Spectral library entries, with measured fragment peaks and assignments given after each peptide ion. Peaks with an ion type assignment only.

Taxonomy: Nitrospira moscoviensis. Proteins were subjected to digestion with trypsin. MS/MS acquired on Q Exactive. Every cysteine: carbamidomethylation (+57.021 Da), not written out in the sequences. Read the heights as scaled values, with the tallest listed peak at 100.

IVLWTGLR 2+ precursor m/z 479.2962
72.081=24% "imm. V"
86.097=100% "imm. L/I"
158.092=3% "y1-NH3"
159.091=6% "imm. W"
171.113=2% "internal GL"
175.118=18% "y1"
185.164=65% "a2"
213.158=31% "b2"
345.221=3% "y3"
429.243=5% "y4-NH3"
446.269=19% "y4"
632.348=24% "y5"
745.433=41% "y6"
844.490=8% "y7"
How sure: 99%

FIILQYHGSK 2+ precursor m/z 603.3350
84.081=9% "imm. K-NH3"
86.097=100% "imm. L/I"
110.071=15% "imm. H"
120.080=65% "imm. F"
129.102=16% "y1-H2O"
130.086=7% "y1-NH3"
147.113=7% "y1"
199.179=12% "internal II-CO"
227.175=9% "internal II"
233.164=78% "a2"
261.158=35% "b2"
374.242=9% "b3"
428.223=15% "y4"
591.282=14% "y5"
719.339=12% "y6"
832.423=21% "y7"
945.496=16% "y8"
How sure: 99%

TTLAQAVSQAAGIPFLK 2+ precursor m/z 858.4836
120.080=32% "imm. F"
129.102=14% "y1-H2O"
130.086=10% "y1-NH3"
147.112=10% "y1"
185.091=17% "b2-H2O"
185.128=10% "internal LA"
200.102=12% "internal AQ"
203.101=10% "b2"
217.132=10% "internal PF-CO"
245.127=19% "internal PF"
260.195=19% "y2"
271.139=8% "internal AQA"
298.175=27% "b3-H2O"
313.186=10% "internal LAQ"
316.186=9% "b3"
358.211=14% "internal IPF"
387.222=8% "b4"
504.316=100% "y4"
586.319=6% "b6"
674.424=9% "y6"
745.456=8% "y7"
816.496=9% "y8"
954.495=7% "b10-NH3"
1031.585=21% "y10"
1130.653=8% "y11"
1201.701=8% "y12"
How sure: 99%

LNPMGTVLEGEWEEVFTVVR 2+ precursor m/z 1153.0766
175.118=22% "y1"
201.105=32% "internal PM-CO"
228.133=56% "b2"
229.100=24% "internal PM"
274.186=15% "y2"
286.121=32% "internal PMG"
325.186=11% "b3"
343.141=11% "internal NPM"
387.167=34% "internal PMGT"
474.302=17% "y4"
486.238=14% "internal PMGTV"
597.271=10% "b6-NH3"
599.321=9% "internal PMGTVL"
621.369=27% "y5"
695.353=11% "b7-H2O"
696.345=10% "b7-NH3"
713.372=9% "b7"
720.441=21% "y6"
849.483=22% "y7"
978.521=17% "y8"
1031.012=12% "y18-NH3^2"
1164.596=44% "y9"
1293.634=15% "y10"
1350.661=100% "y11"
1461.685=12% "y12-H2O"
1479.702=72% "y12"
1592.792=89% "y13"
1691.850=34% "y14"
1792.884=12% "y15"
1849.932=32% "y16"
How sure: 99%